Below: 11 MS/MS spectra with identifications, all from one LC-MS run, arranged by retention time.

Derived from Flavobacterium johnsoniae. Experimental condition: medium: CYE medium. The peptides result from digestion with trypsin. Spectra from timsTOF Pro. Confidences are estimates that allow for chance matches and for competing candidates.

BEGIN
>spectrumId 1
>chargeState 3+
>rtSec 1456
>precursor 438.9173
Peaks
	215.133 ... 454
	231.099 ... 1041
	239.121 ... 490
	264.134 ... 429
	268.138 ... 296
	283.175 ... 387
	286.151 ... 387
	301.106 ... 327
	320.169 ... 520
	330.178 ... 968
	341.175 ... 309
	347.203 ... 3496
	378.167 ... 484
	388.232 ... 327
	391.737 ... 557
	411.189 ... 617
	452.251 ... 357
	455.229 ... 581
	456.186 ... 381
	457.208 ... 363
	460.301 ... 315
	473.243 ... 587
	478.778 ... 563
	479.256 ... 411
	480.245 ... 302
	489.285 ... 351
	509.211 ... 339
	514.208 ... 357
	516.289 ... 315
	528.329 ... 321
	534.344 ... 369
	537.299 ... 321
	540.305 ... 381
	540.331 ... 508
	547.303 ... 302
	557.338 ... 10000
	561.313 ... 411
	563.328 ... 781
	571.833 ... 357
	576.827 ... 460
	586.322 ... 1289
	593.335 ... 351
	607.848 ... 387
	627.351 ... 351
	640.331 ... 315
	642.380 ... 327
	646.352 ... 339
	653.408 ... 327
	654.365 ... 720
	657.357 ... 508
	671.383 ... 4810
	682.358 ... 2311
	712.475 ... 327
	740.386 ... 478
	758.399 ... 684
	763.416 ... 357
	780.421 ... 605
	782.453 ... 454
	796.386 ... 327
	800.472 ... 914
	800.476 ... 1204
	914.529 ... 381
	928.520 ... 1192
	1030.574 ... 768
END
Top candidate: TAITEKNPIATR
Reliability: 0.90
Formula: C56H99N17O19
Peak annotations: 557.338 is y5, 671.383 is y6, 347.203 is y3, 928.520 is y8, 231.099 is internal-TE, 330.178 is y3-17, 654.365 is y6-17, 758.399 is b7, 740.386 is b7-18, 782.453 is y7-17, 540.305 is y5-17, 571.833 is y10^2

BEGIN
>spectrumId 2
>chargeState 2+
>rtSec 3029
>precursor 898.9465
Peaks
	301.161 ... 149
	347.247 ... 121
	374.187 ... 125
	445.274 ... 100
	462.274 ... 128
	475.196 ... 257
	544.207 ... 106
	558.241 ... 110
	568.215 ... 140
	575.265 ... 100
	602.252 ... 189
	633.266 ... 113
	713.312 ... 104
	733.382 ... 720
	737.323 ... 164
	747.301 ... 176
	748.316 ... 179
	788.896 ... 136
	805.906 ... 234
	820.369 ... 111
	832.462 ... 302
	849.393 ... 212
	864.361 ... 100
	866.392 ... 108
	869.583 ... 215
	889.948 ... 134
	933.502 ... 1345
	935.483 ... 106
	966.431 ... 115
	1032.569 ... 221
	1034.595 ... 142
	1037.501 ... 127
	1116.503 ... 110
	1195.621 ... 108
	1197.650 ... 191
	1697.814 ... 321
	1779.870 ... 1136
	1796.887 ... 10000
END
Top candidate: VSWDNYVTVSNADAKK
Reliability: 0.90
Formula: C79H121N21O27
Peak annotations: 1796.887 is precursor, 933.502 is y9, 733.382 is y7, 1697.814 is y15, 832.462 is y8, 805.906 is y14^2, 1032.569 is y10, 602.252 is b5, 747.301 is b6-18, 889.948 is precursor-18^2, 1195.621 is y11

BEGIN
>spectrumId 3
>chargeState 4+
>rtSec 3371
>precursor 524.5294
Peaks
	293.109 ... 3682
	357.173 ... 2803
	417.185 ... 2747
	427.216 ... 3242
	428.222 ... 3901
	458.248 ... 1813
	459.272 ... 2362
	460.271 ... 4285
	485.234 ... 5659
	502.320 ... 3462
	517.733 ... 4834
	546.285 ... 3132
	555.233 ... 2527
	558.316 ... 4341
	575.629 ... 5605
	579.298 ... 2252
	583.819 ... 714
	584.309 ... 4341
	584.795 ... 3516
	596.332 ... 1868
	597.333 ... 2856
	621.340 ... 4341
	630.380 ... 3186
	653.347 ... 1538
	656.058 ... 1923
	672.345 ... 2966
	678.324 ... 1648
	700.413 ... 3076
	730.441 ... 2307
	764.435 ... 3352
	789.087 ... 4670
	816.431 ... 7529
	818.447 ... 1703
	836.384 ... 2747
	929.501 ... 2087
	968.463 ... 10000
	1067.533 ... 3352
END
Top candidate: ATVTKEWIVVDAEGHNLGR
Reliability: 0.90
Formula: C92H147N27O29 | Protein match: Large ribosomal subunit protein uL13 (rplM, A0A1M5GAA6) | Taxon: Flavobacterium johnsoniae
Peak annotations: 968.463 is y9, 816.431 is b7, 584.309 is b16^3, 1067.533 is y10, 427.216 is y8^2, 546.285 is b15^3, 459.272 is y4, 579.298 is y5-17, 929.501 is b8, 596.332 is y5, 653.347 is y6

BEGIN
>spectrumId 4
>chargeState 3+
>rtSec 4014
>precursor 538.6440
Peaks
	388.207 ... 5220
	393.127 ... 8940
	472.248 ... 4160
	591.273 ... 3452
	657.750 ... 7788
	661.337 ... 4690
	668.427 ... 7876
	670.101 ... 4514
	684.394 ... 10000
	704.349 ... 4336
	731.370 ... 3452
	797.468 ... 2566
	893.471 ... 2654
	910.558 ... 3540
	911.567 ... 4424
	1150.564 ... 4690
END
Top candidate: VLKEVDLILAEDTR
Reliability: 0.90
Formula: C71H124N18O24 | Protein match: Ribosomal RNA small subunit methyltransferase I (rsmI, A0A1M5TFI6) | Taxon: Flavobacterium johnsoniae
Peak annotations: 684.394 is b6, 704.349 is y6, 910.558 is b8, 591.273 is y5, 797.468 is b7

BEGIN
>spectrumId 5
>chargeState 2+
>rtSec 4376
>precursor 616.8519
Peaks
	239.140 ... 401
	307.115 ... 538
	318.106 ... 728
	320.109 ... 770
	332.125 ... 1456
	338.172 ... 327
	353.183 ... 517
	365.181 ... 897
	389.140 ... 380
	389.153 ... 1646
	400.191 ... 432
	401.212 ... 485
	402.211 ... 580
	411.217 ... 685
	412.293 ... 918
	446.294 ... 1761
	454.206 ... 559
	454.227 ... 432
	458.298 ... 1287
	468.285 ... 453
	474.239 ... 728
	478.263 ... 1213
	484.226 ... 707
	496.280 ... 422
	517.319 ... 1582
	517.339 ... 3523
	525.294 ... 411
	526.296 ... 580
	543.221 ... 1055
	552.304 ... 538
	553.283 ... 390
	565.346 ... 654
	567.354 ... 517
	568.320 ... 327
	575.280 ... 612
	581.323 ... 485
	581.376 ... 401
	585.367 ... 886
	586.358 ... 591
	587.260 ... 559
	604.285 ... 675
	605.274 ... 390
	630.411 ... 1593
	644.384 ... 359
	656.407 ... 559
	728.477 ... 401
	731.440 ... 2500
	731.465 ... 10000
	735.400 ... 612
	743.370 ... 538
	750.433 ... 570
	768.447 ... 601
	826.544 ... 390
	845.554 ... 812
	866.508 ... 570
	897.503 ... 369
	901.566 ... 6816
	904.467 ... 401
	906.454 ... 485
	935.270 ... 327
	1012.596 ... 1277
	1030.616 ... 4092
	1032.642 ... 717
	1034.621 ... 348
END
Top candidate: AMEGITIASLVK
Reliability: 0.99
Formula: C54H97N13O17S | Protein match: Transcriptional regulator, BadM/Rrf2 family (SAMN05444388_113105, A0A1M5UD17) | Taxon: Flavobacterium johnsoniae
Peak annotations: 731.465 is y7, 901.566 is y9, 1030.616 is y10, 517.339 is y5, 446.294 is y4, 389.153 is b4, 630.411 is y6, 332.125 is b3, 1012.596 is y10-18, 484.226 is b5-18, 581.323 is y11^2, 826.544 is y8-18

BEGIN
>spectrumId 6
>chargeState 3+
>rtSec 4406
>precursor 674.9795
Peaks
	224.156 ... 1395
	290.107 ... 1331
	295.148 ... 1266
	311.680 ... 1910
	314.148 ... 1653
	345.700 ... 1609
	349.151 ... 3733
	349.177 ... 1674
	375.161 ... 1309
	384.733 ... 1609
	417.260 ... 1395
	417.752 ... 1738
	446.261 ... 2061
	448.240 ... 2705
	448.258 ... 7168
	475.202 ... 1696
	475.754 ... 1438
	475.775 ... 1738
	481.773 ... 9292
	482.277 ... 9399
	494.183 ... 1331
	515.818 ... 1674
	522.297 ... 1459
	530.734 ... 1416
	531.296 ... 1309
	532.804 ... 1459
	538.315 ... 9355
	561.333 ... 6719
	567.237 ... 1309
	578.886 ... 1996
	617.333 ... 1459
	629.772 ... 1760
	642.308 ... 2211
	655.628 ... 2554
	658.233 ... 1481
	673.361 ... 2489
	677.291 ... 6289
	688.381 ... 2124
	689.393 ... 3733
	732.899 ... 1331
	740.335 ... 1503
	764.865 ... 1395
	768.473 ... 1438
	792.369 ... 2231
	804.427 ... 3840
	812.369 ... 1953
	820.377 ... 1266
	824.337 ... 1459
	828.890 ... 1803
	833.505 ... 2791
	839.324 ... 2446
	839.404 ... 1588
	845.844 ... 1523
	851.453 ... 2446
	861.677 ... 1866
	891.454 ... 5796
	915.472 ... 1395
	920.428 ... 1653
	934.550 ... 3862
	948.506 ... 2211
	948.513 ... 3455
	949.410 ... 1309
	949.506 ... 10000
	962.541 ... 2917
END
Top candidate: NAYFPFDNYSDQIVSSR
Reliability: 0.99
Formula: C91H127N23O30 | Protein match: Lipoprotein (SAMN05444388_106112, A0A1M5PZC4) | Taxon: Flavobacterium johnsoniae
Peak annotations: 448.258 is y4, 561.333 is y5, 891.454 is y8, 804.427 is y7, 349.151 is b3, 689.393 is y6, 642.308 is y11^2, 828.890 is y14-18^2, 349.177 is y3, 740.335 is b6
Likely co-fragmented peptide: LHRDVIVELPYEIVAEK, charge 3, m/z 675.05; its peaks: 446.261 is y4, 833.505 is b7, 851.453 is y7, 948.506 is y8, 962.541 is b8

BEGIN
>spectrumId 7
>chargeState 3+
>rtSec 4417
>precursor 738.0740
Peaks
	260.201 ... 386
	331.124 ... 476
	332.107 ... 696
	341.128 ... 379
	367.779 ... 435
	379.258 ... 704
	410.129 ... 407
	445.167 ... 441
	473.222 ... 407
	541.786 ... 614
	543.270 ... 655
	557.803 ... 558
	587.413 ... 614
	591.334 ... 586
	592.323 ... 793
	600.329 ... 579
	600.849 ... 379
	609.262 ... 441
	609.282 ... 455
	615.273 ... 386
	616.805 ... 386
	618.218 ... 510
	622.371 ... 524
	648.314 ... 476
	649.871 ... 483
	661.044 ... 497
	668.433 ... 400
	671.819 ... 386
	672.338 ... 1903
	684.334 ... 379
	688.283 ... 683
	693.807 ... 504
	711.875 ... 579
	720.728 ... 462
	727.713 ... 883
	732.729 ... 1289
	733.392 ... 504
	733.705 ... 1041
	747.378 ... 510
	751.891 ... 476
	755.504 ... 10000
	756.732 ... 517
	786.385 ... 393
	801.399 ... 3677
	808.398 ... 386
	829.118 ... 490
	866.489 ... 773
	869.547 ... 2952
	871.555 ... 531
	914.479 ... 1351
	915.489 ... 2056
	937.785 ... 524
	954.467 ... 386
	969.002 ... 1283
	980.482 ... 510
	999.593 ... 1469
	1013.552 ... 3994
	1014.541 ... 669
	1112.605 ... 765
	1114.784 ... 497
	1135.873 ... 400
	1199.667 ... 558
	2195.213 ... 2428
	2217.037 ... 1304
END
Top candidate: TDDLKEVIVSNENPALTIIK
Reliability: 0.90
Formula: C97H166N24O34
Peak annotations: 755.504 is y7, 1013.552 is b9, 801.399 is b7, 869.547 is y8, 672.338 is b12^2, 914.479 is b8, 332.107 is b3, 541.786 is b10-18^2, 587.413 is y5, 591.334 is y11-18^2, 600.329 is y11^2, 1199.667 is y11, 649.871 is y12^2, 331.124 is internal-SNE, 445.167 is internal-SNEN, 260.201 is y2

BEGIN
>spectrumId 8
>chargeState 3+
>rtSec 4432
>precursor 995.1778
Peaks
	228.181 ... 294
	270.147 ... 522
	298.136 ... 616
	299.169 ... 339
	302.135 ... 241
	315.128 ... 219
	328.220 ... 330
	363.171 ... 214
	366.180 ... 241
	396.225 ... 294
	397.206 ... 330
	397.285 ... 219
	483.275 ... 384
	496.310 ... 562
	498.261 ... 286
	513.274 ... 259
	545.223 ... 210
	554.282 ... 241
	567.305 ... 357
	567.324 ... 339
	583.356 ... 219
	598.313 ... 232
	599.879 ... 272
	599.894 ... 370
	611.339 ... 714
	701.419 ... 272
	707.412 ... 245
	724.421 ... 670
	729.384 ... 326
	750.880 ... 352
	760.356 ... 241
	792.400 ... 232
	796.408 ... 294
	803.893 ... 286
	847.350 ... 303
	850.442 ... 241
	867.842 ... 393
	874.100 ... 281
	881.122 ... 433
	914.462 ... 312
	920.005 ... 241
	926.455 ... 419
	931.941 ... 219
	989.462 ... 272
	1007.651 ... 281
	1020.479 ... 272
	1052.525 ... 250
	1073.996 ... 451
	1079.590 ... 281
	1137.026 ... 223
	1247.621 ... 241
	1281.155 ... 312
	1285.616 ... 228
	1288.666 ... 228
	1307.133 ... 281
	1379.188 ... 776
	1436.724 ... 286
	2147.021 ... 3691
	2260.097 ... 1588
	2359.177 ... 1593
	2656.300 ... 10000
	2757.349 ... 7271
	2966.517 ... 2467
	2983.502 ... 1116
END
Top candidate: LITPAEVIGINGAEHVESLDIEENGAHR
Reliability: 0.90
Formula: C128H207N37O45 | Protein match: Ferredoxin--NADP reductase (Fjoh_1507, A5FJT9) | Taxon: Flavobacterium johnsoniae
Peak annotations: 2656.300 is y25, 2757.349 is y26, 2147.021 is y20, 2359.177 is y22, 2260.097 is y21, 2983.502 is precursor, 1379.188 is y26^2, 724.421 is b7, 496.310 is b5, 270.147 is internal-TPA, 1073.996 is y20^2, 328.220 is b3, 397.206 is internal-PAEV, 366.180 is internal-EHV, 554.282 is y5, 931.941 is y17^2

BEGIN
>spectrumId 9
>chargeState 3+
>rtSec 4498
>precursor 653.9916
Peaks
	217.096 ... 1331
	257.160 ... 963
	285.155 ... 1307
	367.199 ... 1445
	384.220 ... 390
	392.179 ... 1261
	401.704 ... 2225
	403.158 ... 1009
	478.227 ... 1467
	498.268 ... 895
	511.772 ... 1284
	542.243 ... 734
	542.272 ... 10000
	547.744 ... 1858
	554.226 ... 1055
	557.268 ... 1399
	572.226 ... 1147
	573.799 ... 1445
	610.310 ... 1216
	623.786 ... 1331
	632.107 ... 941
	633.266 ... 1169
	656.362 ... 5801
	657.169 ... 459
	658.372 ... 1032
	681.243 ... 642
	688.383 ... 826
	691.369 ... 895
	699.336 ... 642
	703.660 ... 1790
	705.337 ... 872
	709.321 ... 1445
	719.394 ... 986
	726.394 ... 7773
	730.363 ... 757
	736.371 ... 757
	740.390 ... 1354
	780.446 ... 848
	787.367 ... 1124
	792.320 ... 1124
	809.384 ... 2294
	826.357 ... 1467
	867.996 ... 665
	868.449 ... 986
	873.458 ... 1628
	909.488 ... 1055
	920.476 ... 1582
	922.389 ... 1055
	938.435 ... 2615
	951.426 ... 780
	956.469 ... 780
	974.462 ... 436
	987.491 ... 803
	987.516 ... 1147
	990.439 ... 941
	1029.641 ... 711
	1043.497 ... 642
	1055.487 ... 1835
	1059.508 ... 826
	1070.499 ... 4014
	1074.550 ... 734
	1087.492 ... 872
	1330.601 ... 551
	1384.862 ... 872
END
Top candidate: GNIVNTTDASNFALGYFR
Reliability: 0.90
Formula: C87H130N24O28 | Protein match: DUF4249 domain-containing protein (SAMN05444388_103134, A0A1M5KLZ8) | Taxon: Flavobacterium johnsoniae
Peak annotations: 542.272 is y4, 726.394 is y6, 873.458 is y7, 367.199 is b4-17, 285.155 is b3, 987.516 is y8, 257.160 is a3, 498.268 is b5, 1087.492 is b11, 1059.508 is a11, 1074.550 is y9, 384.220 is b4

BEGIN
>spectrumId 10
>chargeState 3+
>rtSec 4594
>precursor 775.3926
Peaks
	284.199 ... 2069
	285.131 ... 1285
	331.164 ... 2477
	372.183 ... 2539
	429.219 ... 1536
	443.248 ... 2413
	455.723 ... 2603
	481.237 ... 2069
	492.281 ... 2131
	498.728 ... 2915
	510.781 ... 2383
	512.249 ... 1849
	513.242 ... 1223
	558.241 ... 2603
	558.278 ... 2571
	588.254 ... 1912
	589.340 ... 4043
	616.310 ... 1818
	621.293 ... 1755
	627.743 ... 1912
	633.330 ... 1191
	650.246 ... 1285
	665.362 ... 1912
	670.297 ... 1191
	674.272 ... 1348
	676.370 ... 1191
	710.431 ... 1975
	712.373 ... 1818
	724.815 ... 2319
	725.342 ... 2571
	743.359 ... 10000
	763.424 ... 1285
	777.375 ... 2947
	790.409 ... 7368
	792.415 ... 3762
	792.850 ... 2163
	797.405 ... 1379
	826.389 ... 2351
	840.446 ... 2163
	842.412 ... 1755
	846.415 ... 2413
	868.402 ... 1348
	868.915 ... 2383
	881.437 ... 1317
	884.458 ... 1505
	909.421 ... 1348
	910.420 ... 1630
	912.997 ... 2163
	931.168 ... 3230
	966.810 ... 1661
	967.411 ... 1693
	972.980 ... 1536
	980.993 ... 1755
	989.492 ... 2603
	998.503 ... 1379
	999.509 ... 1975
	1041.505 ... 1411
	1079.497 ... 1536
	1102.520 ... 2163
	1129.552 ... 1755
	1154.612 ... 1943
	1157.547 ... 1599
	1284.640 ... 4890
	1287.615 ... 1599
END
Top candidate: ITDPSTQPSIMSYLNSPTFPK
Reliability: 0.90
Formula: C104H162N24O34S | Protein match: Uncharacterized protein (SAMN05444388_10328, A0A1M5KDT6) | Taxon: Flavobacterium johnsoniae
Peak annotations: 743.359 is b7, 790.409 is y7, 1284.640 is y11, 589.340 is y5, 989.492 is y18-17^2, 725.342 is b7-18, 443.248 is y8-18^2, 846.415 is y15-18^2, 492.281 is y4, 910.420 is b9-17, 429.219 is internal-PSIM, 909.421 is b9-18, 676.370 is y6

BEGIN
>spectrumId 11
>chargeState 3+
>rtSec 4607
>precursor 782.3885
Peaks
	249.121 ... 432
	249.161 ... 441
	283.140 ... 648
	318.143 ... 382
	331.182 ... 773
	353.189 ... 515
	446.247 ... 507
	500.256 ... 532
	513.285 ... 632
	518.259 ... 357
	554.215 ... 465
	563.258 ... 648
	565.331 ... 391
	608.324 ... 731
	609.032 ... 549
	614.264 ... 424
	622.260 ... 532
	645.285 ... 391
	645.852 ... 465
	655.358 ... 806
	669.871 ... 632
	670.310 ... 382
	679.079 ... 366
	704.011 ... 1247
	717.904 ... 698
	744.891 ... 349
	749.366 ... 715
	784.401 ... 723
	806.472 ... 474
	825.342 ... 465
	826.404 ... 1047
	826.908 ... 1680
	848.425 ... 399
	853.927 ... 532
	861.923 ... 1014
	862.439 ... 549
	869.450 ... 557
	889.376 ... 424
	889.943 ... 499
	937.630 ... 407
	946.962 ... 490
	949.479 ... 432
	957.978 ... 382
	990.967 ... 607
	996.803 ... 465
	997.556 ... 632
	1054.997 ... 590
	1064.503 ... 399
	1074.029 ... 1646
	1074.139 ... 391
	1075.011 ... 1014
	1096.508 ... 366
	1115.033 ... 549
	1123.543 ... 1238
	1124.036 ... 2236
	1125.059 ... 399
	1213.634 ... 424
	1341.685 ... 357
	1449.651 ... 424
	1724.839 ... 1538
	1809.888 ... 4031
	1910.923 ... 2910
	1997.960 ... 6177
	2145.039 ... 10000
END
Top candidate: VTFSTSAYFENTKDVFSFVR
Reliability: 0.99
Formula: C109H157N25O33 | Protein match: Outer membrane receptor for ferrienterochelin and colicins (SAMN05444388_102341, A0A1M5J1B1) | Taxon: Flavobacterium johnsoniae
Peak annotations: 2145.039 is y18, 1997.960 is y17, 1809.888 is y15, 1910.923 is y16, 1124.036 is y19^2+i, 826.908 is y13^2+i, 1123.543 is y19^2, 826.404 is y13^2, 861.923 is y14^2, 655.358 is y5, 749.366 is y19^3, 997.556 is y8, 990.967 is y17-17^2, 869.450 is y7, 1115.033 is y19-17^2, 946.962 is y16-18^2, 1064.503 is y18-17^2, 518.259 is b5-18, 1341.685 is y11, 744.891 is y12^2